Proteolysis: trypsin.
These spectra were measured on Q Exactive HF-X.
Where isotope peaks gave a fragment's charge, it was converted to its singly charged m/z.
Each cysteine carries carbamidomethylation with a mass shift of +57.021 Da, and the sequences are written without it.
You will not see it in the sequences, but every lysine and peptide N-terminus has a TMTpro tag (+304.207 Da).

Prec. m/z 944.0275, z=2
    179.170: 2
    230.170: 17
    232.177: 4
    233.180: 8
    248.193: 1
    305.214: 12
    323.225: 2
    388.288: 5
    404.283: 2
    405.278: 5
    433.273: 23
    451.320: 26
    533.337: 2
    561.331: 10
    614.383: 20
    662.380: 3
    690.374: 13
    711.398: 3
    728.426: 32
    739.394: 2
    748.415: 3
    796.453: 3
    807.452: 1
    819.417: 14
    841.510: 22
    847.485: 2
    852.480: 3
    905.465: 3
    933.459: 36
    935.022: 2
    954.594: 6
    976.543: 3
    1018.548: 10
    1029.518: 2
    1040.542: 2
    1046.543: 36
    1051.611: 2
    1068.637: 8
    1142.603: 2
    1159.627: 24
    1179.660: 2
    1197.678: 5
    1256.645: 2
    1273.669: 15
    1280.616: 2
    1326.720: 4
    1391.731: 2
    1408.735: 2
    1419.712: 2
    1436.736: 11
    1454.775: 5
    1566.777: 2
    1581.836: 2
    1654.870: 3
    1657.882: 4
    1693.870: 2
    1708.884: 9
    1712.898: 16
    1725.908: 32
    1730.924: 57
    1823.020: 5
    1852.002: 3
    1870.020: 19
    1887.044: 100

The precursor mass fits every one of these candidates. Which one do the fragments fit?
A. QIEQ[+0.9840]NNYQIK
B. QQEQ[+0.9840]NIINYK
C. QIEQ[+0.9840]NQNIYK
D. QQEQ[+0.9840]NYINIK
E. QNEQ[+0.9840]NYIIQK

Choose B, QQEQ[+0.9840]NIINYK.

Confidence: 99%
Assigned peaks: prec at 1887.044, b5 at 933.459, b6 at 1046.543, y3 at 728.426, y1 at 451.320, b7 at 1159.627, b1 at 433.273, y4 at 841.510, y2 at 614.383, b8 at 1273.669, b4 at 819.417, b3 at 690.374, tag ion at 305.214, b9 at 1436.736, b2 at 561.331, a6 at 1018.548, y6 at 1068.637, y5 at 954.594, y9 at 1454.775, y7 at 1197.678, a1 at 405.278, y8 at 1326.720, a3 at 662.380, y3-NH3 at 711.398, a5 at 905.465, prec-H2O++ at 935.022, b7-NH3 at 1142.603, b8-NH3 at 1256.645, a2 at 533.337, a9 at 1408.735, b6-NH3 at 1029.518, y6-NH3 at 1051.611, b9-NH3 at 1419.712